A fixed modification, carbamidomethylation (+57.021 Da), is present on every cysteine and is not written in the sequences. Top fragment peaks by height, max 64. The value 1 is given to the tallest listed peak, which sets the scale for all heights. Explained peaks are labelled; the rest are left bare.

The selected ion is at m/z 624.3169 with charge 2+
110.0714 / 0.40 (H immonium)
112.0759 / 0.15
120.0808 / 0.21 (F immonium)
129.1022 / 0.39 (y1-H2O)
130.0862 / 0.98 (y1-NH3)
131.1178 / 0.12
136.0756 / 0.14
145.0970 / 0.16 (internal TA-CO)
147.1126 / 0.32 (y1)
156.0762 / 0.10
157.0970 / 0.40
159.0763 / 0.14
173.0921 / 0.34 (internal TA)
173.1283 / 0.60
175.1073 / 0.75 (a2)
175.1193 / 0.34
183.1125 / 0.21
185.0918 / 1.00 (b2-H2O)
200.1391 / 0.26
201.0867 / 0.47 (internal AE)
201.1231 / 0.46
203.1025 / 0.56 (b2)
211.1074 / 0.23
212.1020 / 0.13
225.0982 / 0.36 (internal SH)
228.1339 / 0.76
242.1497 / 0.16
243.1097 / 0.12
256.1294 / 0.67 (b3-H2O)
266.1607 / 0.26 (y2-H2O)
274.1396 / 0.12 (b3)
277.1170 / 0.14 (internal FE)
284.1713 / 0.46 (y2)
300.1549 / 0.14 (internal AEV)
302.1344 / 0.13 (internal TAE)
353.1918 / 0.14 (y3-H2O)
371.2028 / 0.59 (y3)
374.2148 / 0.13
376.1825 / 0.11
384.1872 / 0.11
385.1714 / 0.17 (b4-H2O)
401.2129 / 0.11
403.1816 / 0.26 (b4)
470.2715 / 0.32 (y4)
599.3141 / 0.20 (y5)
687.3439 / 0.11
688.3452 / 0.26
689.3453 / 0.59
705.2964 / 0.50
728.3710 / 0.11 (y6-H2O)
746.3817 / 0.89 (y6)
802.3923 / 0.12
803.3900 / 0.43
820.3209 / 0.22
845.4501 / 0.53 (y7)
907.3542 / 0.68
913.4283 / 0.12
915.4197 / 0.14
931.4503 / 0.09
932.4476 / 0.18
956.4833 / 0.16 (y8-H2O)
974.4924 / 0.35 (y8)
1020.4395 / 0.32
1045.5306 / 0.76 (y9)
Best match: TTAEVFEVSHK [very strong, 99%]
Modifications: none
Elemental formula: C55H86N14O19
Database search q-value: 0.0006

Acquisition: The study covers Spodoptera frugiperda and Trichoplusia ni. Sample conditions: strain: Sf21; material: cells; extract: tryptic peptides, high pH reversed-phase prefractionated; method: MaxQuant Andromeda peak list, HCD FTMS. enzyme=trypsin. Peaks come from MaxQuant's processed lists, in which most multiply charged fragments are given as 1+.